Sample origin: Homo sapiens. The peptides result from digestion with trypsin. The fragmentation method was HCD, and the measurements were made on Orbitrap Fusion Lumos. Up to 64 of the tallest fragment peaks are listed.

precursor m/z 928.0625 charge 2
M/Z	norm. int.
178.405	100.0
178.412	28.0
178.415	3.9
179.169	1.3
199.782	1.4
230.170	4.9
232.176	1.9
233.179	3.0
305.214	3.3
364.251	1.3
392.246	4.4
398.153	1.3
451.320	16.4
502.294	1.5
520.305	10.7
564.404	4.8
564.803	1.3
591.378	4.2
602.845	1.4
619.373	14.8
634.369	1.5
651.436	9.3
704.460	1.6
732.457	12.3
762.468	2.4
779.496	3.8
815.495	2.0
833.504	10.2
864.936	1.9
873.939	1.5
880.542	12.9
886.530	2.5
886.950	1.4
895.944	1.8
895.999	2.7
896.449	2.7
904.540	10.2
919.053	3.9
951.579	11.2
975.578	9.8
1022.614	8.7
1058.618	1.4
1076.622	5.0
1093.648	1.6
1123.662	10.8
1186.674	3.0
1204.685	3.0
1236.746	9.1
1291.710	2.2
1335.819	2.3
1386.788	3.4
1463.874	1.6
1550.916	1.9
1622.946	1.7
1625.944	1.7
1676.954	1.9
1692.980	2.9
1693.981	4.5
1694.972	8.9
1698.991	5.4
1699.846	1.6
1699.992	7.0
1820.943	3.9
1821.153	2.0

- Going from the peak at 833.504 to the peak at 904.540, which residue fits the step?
  Measured gap 71.036 versus residue mass 71.037: a match to alanine (A).

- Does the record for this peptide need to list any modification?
  Yes. The peptide carries the following: a TMTpro tag on the N-terminus and a TMTpro tag on K12.

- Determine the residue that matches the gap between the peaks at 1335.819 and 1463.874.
  Here the gap is 128.055, a match for glutamine (Q) with its residue mass of 128.059.

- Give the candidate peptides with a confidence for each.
    (tmtpro)-SQVLTAATQSLK(tmtpro): high, 99%

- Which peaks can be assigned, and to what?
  {"305.214": "whole tag", "364.251": "a1", "392.246": "b1", "451.320": "y1", "502.294": "b2-H2O", "520.305": "b2", "564.404": "y2", "591.378": "a3", "619.373": "b3", "651.436": "y3", "704.460": "a4", "732.457": "b4", "762.468": "y4-NH3", "779.496": "y4", "815.495": "b5-H2O", "833.504": "b5", "880.542": "y5", "886.530": "b6-H2O", "904.540": "b6", "919.053": "prec-H2O(2+)", "951.579": "y6", "975.578": "b7", "1022.614": "y7", "1058.618": "b8-H2O", "1076.622": "b8", "1123.662": "y8", "1186.674": "b9-H2O", "1204.685": "b9", "1236.746": "y9", "1291.710": "b10", "1335.819": "y10", "1386.788": "b11-H2O", "1463.874": "y11"}

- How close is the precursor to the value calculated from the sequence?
  The theoretical value, m/z 928.0609, yields a relative error of +1.8 ppm.

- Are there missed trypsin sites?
  Missed cleavages: none.